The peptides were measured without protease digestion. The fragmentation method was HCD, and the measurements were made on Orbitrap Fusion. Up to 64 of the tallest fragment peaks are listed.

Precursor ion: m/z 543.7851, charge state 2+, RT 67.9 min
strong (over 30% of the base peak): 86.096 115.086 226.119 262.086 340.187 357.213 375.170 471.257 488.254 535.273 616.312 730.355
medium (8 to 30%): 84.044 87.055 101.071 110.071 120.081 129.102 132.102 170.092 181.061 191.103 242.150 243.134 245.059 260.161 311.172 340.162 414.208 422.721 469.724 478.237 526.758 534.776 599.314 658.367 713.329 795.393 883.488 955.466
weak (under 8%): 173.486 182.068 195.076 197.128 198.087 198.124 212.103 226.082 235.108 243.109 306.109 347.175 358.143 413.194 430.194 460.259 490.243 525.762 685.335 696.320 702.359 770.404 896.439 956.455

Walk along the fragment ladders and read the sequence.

Neutral precursor mass: 1085.556 Da, from m/z 543.7851 at charge 2+.

The y series is read from the C-terminus and starts from water plus a proton (19.018):
y1 132.102: +113.084 = L/I
y2 260.161: +128.059 = Q
y3 357.213: +97.052 = P
y4 471.257: +114.044 = N
y5 599.314: +128.057 = Q
Beyond the last y ion, up to the whole peptide (MH+): 487.25 = a gap that this step does not resolve

Series: b; read from: N-terminus; start: a proton (1.007):
b2 262.086: +261.079 = a gap, perhaps M(+15.99) + N
b3 375.170: +113.084 = L/I
b4 488.254: +113.084 = L/I
b5 616.312: +128.058 = Q
b6 730.355: +114.043 = N
b8 955.466: +225.111 = a gap, perhaps P + Q
Gap between the last b ion and the whole peptide (MH+, less water): 113.09 = L/I

These steps get as far as [261.079]LLQNPQL, leaving the gaps open. L stands for leucine or isoleucine, which have the same mass.

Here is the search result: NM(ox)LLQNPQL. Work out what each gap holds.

NM(ox) accounts for the 261.079 gap (calc. 261.078).
Calculated mass 1085.554 Da; observed 1085.556 Da.

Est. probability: 99%
Peak annotations:
mz,ion
730.36,b6
262.09,b2
357.21,y3
375.17,b3
86.10,Imm-L/I
226.12,int(PQ)
616.31,b5
471.26,y4
488.25,b4
340.19,y3-NH3
535.27,parent-NH3++
84.04,Imm-Q-NH3
242.15,y2-H2O
132.10,y1
713.33,b6-NH3
243.13,y2-NH3
101.07,Imm-Q
340.16,int(QNP)
87.06,a1
311.17,b3-CH4SO
955.47,b8
599.31,y5
534.78,parent-H2O++
245.06,b2-NH3
260.16,y2
198.09,b2-CH4SO
460.26,a4
198.12,int(PQ-CO)
702.36,a6
358.14,b3-NH3
212.10,int(NP)
347.18,a3
243.11,int(QN)